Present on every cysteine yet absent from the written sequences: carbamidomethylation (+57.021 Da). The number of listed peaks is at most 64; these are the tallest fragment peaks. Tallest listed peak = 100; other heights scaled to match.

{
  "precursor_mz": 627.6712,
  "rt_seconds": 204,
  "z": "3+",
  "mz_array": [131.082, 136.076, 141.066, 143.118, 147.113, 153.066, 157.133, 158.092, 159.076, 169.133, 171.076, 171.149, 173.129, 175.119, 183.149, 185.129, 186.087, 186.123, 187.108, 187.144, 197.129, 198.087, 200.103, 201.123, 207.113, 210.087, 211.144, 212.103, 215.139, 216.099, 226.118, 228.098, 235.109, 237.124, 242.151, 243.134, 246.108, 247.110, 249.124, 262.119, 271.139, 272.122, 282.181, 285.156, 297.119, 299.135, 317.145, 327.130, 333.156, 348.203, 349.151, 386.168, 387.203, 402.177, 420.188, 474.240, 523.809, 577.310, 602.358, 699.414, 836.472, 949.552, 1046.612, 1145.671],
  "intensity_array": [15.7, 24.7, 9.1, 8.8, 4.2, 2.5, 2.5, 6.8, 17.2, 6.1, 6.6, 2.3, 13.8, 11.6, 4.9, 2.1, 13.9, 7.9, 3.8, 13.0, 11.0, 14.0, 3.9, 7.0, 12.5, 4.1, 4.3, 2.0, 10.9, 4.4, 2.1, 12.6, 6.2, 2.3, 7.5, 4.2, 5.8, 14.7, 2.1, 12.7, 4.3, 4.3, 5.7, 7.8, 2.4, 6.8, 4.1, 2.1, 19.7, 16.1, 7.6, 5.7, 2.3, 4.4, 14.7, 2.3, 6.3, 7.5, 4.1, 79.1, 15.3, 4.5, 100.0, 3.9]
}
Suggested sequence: ASGTSFNAVPLHPNTVLR
Certainty: 99%
Mods: none
Elemental formula: C83H133N25O25
Theoretical neutral mass: 1879.9904 Da
Explained intensity: 75%
Backbone bonds with an ion: 10 of 17
Order not fixed by the main ion series: A1-S2, S5-A8, N14-L17
Ions assigned: 131.082: a2, 141.066: b2-H2O, 158.092: y1-NH3, 159.076: b2, 169.133: internal VP-CO, 173.129: internal TV-CO, 175.119: y1, 183.149: internal PL-CO, 186.087: internal NA, 197.129: internal VP, 198.087: b3-H2O, 201.123: internal TV, 207.113: internal SF-CO, 211.144: internal PL, 212.103: internal PN, 216.099: b3, 228.098: internal SGT-H2O, 235.109: internal SF, 246.108: internal SGT, 262.119: internal FN, 285.156: internal NAV, 299.135: b4-H2O, 317.145: b4, 333.156: internal FNA, 348.203: internal PLH, 349.151: internal SFN, 386.168: b5-H2O, 420.188: internal SFNA, 523.809: y9++, 602.358: y5, 699.414: y6, 836.472: y7, 949.552: y8, 1046.612: y9, 1145.671: y10

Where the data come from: Sample from Mus musculus. Conditions of this sample: material: feces. Digestion protease: trypsin. Source instrument: Q Exactive.